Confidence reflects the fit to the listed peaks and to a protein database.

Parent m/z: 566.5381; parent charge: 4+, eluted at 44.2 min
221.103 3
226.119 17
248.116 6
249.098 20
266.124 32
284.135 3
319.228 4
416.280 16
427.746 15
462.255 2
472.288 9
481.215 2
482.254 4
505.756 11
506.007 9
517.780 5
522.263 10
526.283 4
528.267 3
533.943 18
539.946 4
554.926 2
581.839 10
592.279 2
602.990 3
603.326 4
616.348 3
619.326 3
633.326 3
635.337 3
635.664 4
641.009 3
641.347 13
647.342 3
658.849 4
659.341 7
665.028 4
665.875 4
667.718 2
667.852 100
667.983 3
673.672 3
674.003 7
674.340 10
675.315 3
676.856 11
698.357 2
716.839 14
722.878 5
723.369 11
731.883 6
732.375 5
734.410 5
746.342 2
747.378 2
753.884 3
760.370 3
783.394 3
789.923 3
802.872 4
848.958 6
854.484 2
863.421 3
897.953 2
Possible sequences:
1) ATAPQTQHVS[Phospho]PMR[Label:13C(6)]QVEPPAK[Label:2H(4)] (90%)
Mods: phosphorylation on S10, a heavy SILAC label on R13 and a SILAC label on K20; Formula: C87[13C]6H150[2H]4N29O32PS; Precursor error: +0.3 ppm; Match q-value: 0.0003; Protein: Elongation factor 1-delta (EEF1D, P29692); Protein positions: 124-143; Order not shown by the fragments: A1-A3, P4-Q5, T6-Q7, H8-S10, P11-R13, Q14-E16, P18-K20
Peak assignments:
- y3, 319.228
- y4, 416.280
- y10^2, 581.839
- y13^2, 783.394
- y15^2, 897.953
- y17^3, 674.003
- y17^4, 505.756
- b7, 698.357
- b13^2, 746.342
- y11-98^2, 616.348
- y12-98^2, 665.875
- y13-98^2, 734.410
- y15-98^2, 848.958
- b3-18, 226.119
- y17^4 iso1, 506.007
- y17^3 iso1, 674.340

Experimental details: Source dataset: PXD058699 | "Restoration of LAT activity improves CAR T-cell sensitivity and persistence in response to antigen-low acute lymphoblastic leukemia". This one is from Homo sapiens. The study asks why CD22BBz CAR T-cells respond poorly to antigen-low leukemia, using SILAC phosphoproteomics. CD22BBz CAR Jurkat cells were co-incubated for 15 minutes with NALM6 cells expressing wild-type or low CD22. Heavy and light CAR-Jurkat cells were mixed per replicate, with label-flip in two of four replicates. Sample conditions: strain: Jurkat (CD22BBz CAR clone) co-incubated with NALM6; material: cells; time: 15 min co-incubation; extract: phosphopeptides (TiO2 and Fe-NTA enrichment); fraction: high pH fraction 5. The proteins had been digested by trypsin. Spectra were recorded on Q Exactive HF-X using HCD fragmentation.